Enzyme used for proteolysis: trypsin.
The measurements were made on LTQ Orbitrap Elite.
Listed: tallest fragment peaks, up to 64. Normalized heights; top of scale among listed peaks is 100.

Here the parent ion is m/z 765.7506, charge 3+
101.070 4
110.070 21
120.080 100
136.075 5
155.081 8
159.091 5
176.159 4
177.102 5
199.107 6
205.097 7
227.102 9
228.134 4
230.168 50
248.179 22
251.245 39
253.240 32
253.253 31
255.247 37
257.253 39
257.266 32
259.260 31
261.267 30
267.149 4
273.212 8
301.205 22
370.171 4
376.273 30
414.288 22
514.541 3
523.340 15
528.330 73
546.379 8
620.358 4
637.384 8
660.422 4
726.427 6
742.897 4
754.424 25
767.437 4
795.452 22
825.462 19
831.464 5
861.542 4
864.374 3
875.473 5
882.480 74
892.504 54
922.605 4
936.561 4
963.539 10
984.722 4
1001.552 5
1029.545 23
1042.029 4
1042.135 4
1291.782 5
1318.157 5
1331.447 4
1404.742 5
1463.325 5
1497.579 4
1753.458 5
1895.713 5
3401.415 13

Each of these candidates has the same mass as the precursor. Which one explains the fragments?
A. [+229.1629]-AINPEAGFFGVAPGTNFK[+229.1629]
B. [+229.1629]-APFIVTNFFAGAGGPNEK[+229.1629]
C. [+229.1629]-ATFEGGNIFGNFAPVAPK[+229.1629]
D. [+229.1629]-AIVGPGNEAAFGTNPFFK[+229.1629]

Answer A: [+229.1629]-AINPEAGFFGVAPGTNFK[+229.1629]. Totals of matched b and y ions: 13 for A, 3 for B, 2 for C and 4 for D.

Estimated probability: 0.99
Explained peaks: 376.273 y1+ +K[+229.1629], 523.340 y2+ +F, 637.384 y3+ +N, 795.452 y5+ +GT, 892.504 y6+ +P, 963.539 y7+ +A, 301.205 b1+ +[+229.1629]-A, 414.288 b2+ +I, 528.330 b3+ +N, 754.424 b5+ +PE, 825.462 b6+ +A, 882.480 b7+ +G, 1029.545 b8+ +F, 620.358 y3-NH3+, 875.473 y6-NH3+, 273.212 a1+, 726.427 a5+, 1001.552 a8+, 155.081 internal-PG, 177.102 internal-GF-CO, 199.107 internal-PE-CO, 205.097 internal-GF, 227.102 internal-PE, 228.134 internal-IN, 370.171 internal-PGTN, 120.080 immonium F, 230.168 intact tag